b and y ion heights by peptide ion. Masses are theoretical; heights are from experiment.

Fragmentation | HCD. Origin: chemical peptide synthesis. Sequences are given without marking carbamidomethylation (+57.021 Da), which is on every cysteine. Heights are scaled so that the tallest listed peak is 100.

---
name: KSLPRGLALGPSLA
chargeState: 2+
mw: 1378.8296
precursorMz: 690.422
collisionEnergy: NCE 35
productMz: [203.139, 216.134, 290.171, 329.218, 376.742, 387.224, 412.261, 444.245, 468.803, 497.314, 545.840, 557.329, 582.372, 589.356, 639.394, 645.898, 752.478, 823.515, 936.599, 954.573, 993.620, 1051.626, 1164.710, 1177.705, 1251.742]
height: [40, 7, 5, 11, 1, 39, 9, 21, 17, 35, 29, 5, 8, 73, 3, 19, 14, 48, 72, 2, 100, 32, 10, 18, 21]
label: ["y2", "b2", "y3", "b3", "b7²⁺", "y4", "b8²⁺", "y5", "b9²⁺", "b10²⁺", "b11²⁺", "y6", "b5", "b12²⁺", "b6", "b13²⁺", "b7", "b8", "b9", "y10", "b10", "y11", "y12", "b12", "y13"]

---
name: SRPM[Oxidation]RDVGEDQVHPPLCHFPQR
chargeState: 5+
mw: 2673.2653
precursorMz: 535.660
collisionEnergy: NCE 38
productMz: [175.119, 200.619, 244.140, 274.153, 303.178, 342.682, 384.531, 400.230, 422.698, 479.240, 508.572, 527.766, 547.299, 576.293, 580.262, 610.969, 644.291, 664.312, 684.358, 693.825, 762.355, 844.388, 957.472, 958.465, 1054.525]
height: [39, 7, 7, 3, 8, 5, 6, 100, 9, 6, 9, 29, 35, 43, 35, 6, 31, 8, 13, 23, 27, 8, 7, 4, 8]
label: ["y1", "y3²⁺", "b2", "y4²⁺", "y2", "y5²⁺", "y9³⁺", "y3", "y6²⁺", "y7²⁺", "b13³⁺", "y8²⁺", "y4", "y9²⁺", "b10²⁺", "b16³⁺", "b11²⁺", "b17³⁺", "y5", "b12²⁺", "b13²⁺", "y6", "y7", "y16²⁺", "y8"]

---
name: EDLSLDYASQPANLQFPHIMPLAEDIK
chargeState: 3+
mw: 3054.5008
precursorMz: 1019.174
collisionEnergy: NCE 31
productMz: [147.113, 245.077, 260.197, 358.161, 375.224, 445.193, 504.266, 558.277, 575.304, 583.816, 632.342, 673.304, 688.388, 705.876, 785.440, 826.447, 836.367, 883.469, 907.404, 916.481, 918.987, 967.514, 1029.565, 1031.543, 1075.059, 1110.578, 1166.624, 1192.109, 1249.623, 1263.677, 1410.745, 1538.804, 1651.888, 1934.020]
height: [23, 73, 62, 34, 19, 37, 16, 11, 17, 8, 13, 18, 3, 5, 68, 6, 9, 8, 12, 40, 5, 100, 15, 8, 22, 16, 15, 6, 8, 78, 26, 7, 6, 5]
label: ["y1", "b2", "y2", "b3", "y3", "b4", "y4", "b5", "y5", "y10²⁺", "y11²⁺", "b6", "y6", "y12²⁺", "y7", "y14²⁺", "b7", "y15²⁺", "b8", "y8", "y16²⁺", "y17²⁺", "y9", "y18²⁺", "y19²⁺", "y20²⁺", "y10", "y21²⁺", "y22²⁺", "y11", "y12", "y13", "y14", "y17"]

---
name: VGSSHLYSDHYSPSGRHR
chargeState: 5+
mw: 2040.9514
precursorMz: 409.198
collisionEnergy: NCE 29
productMz: [157.097, 175.119, 312.178, 320.498, 355.196, 366.185, 398.712, 404.527, 416.203, 433.538, 468.220, 473.717, 480.244, 487.892, 525.587, 542.246, 548.773, 571.273, 600.284, 606.287, 649.803, 731.335, 787.877]
height: [7, 22, 4, 1, 16, 26, 41, 5, 1, 9, 6, 3, 100, 28, 23, 2, 19, 13, 12, 5, 13, 12, 9]
label: ["b2", "y1", "y2", "y8³⁺", "y6²⁺", "y9³⁺", "y7²⁺", "y10³⁺", "b8²⁺", "y11³⁺", "b5", "b9²⁺", "y8²⁺", "y12³⁺", "y13³⁺", "b10²⁺", "y9²⁺", "y14³⁺", "y15³⁺", "y10²⁺", "y11²⁺", "y12²⁺", "y13²⁺"]

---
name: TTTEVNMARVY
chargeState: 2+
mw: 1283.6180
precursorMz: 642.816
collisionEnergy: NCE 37
productMz: [182.081, 203.103, 281.150, 304.150, 433.193, 437.251, 508.288, 639.328, 753.371, 852.440, 981.482, 1004.483, 1082.530]
height: [34, 47, 6, 3, 7, 13, 30, 33, 100, 83, 38, 3, 56]
label: ["y1", "b2", "y2", "b3", "b4", "y3", "y4", "y5", "y6", "y7", "y8", "b9", "y9"]

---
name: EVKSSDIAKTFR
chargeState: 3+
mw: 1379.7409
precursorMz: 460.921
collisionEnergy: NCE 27
productMz: [175.119, 212.121, 229.118, 276.169, 311.687, 322.187, 323.656, 368.229, 380.198, 423.235, 425.743, 444.245, 469.259, 479.764, 512.775, 531.277, 551.330, 576.822, 603.822, 622.367, 626.356, 646.304, 735.451, 759.388, 830.425, 850.478, 937.510, 1024.542]
height: [8, 1, 7, 22, 26, 11, 1, 72, 1, 77, 5, 1, 16, 1, 95, 8, 58, 100, 1, 43, 4, 15, 4, 3, 1, 2, 3, 5]
label: ["y1", "y3²⁺", "b2", "y4²⁺", "y5²⁺", "y2", "b6²⁺", "y6²⁺", "b7²⁺", "y3", "y7²⁺", "b4", "y8²⁺", "b9²⁺", "y9²⁺", "b5", "y4", "y10²⁺", "b11²⁺", "y5", "y11²⁺", "b6", "y6", "b7", "b8", "y7", "y8", "y9"]

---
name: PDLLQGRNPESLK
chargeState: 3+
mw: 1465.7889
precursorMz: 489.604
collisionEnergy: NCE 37
productMz: [147.113, 213.087, 260.197, 326.171, 347.229, 439.255, 447.743, 450.749, 476.271, 514.778, 560.791, 571.320, 573.324, 604.307, 627.862, 685.375, 687.367, 780.436, 894.479, 900.490, 1028.548, 1141.632]
height: [86, 100, 28, 46, 32, 5, 10, 6, 3, 21, 6, 31, 15, 4, 27, 55, 4, 5, 9, 18, 24, 8]
label: ["y1", "b2", "y2", "b3", "y3", "b4", "b8²⁺", "y8²⁺", "y4", "y9²⁺", "b10²⁺", "y10²⁺", "y5", "b11²⁺", "y11²⁺", "y12²⁺", "y6", "b7", "b8", "y8", "y9", "y10"]

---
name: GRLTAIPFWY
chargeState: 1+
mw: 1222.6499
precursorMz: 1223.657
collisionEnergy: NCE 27
productMz: [368.160, 499.299, 612.282, 612.383, 856.504, 1042.583]
height: [15, 14, 100, 70, 17, 49]
label: ["y2", "b5", "y4", "b6", "b8", "b9"]

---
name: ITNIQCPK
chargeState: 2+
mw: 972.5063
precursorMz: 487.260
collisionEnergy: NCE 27
productMz: [147.113, 215.139, 244.166, 323.173, 329.182, 380.195, 404.196, 430.718, 442.266, 532.255, 570.325, 645.339, 730.355, 759.382, 860.429]
height: [1, 31, 10, 1, 11, 2, 18, 9, 3, 31, 1, 24, 1, 100, 61]
label: ["y1", "b2", "y2", "y5²⁺", "b3", "y6²⁺", "y3", "y7²⁺", "b4", "y4", "b5", "y5", "b6", "y6", "y7"]

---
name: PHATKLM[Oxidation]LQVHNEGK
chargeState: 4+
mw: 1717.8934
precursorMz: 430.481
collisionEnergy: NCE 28
productMz: [147.113, 204.134, 235.119, 292.643, 306.156, 324.695, 333.177, 342.177, 395.541, 398.213, 407.204, 424.901, 438.240, 447.220, 454.755, 462.749, 462.915, 471.922, 495.601, 505.929, 518.784, 524.937, 535.299, 541.287, 568.318, 584.279, 592.808, 636.848, 656.856, 683.347, 707.380, 742.898, 811.406, 811.428, 924.490]
height: [28, 45, 83, 14, 4, 3, 8, 6, 6, 2, 4, 18, 17, 37, 5, 18, 11, 16, 80, 16, 9, 14, 17, 100, 9, 28, 17, 5, 11, 16, 9, 4, 8, 8, 9]
label: ["y1", "y2", "b2", "y5²⁺", "b3", "b6²⁺", "y3", "y6²⁺", "y10³⁺", "b7²⁺", "b4", "b11³⁺", "y11³⁺", "y4", "b8²⁺", "y8²⁺", "b12³⁺", "y12³⁺", "y13³⁺", "b13³⁺", "b9²⁺", "b14³⁺", "b5", "y14³⁺", "b10²⁺", "y5", "y10²⁺", "b11²⁺", "y11²⁺", "y6", "y12²⁺", "y13²⁺", "y7", "y14²⁺", "y8"]

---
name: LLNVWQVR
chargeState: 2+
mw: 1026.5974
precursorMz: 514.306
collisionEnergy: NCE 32
productMz: [175.119, 227.175, 274.187, 294.666, 341.218, 344.200, 402.246, 440.287, 457.764, 588.325, 626.366, 687.394, 801.437, 914.521]
height: [6, 20, 4, 1, 17, 1, 10, 2, 1, 54, 1, 24, 100, 11]
label: ["y1", "b2", "y2", "y4²⁺", "b3", "y5²⁺", "y3", "b4", "y7²⁺", "y4", "b5", "y5", "y6", "y7"]

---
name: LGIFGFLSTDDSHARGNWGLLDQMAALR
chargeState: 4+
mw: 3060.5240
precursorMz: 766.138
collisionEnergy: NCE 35
productMz: [171.113, 175.119, 284.197, 288.203, 359.240, 430.277, 488.287, 544.300, 561.318, 635.355, 689.376, 743.027, 772.038, 800.922, 804.403, 809.733, 836.441, 904.970, 917.487, 925.450, 948.487, 1006.000, 1016.487, 1030.571, 1063.513, 1087.593, 1114.037, 1157.553, 1166.573, 1214.095, 1273.672, 1287.630, 1316.140, 1316.634, 1389.674, 1390.664, 1444.737]
height: [36, 50, 39, 9, 17, 43, 3, 3, 44, 4, 100, 4, 4, 11, 74, 3, 20, 14, 41, 2, 51, 35, 2, 6, 20, 20, 38, 87, 2, 27, 5, 5, 10, 9, 4, 3, 8]
label: ["b2", "y1", "b3", "y2", "y3", "y4", "b5", "y10²⁺", "y5", "b6", "y6", "y20³⁺", "y21³⁺", "y14²⁺", "y7", "y22³⁺", "y15²⁺", "y16²⁺", "y8", "b26³⁺", "y17²⁺", "y18²⁺", "b19²⁺", "y9", "y19²⁺", "y10", "y20²⁺", "y21²⁺", "b11", "y22²⁺", "y11", "y23²⁺", "y24²⁺", "b24²⁺", "y25²⁺", "b13", "y13"]

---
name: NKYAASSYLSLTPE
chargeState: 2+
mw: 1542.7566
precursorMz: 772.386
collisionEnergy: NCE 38
productMz: [148.060, 243.145, 245.113, 346.161, 406.208, 459.245, 477.246, 543.267, 546.277, 548.283, 635.315, 722.347, 885.410, 998.494, 1067.526, 1085.526, 1198.610, 1299.658]
height: [3, 5, 100, 7, 4, 1, 3, 1, 1, 3, 1, 3, 3, 1, 2, 1, 1, 1]
label: ["y1", "b2", "y2", "y3", "b3", "y4", "b4", "b10²⁺", "y5", "b5", "b6", "b7", "b8", "b9", "y10", "b10", "b11", "b12"]